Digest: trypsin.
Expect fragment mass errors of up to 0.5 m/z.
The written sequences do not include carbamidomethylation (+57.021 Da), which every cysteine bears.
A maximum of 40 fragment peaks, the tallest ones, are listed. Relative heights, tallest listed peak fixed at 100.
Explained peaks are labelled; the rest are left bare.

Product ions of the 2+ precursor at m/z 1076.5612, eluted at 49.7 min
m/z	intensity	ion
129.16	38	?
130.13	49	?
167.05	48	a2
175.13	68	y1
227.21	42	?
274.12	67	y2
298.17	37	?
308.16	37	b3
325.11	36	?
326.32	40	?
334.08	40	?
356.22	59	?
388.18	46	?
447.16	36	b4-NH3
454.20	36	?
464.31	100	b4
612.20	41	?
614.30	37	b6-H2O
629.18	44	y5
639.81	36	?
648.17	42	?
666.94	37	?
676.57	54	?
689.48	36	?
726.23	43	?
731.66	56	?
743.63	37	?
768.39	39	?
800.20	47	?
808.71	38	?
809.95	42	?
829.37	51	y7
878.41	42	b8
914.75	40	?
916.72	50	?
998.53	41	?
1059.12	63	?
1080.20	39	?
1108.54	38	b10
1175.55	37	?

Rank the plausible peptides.
- GHLRPAVFTESQSLPEEVR - 0.99

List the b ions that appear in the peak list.
b3, b4, b8 and b10.

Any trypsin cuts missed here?
Missed sites: 0.

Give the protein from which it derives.
Microtubule-associated protein (Map4, A0A0G2JFH2), residues 890 to 908.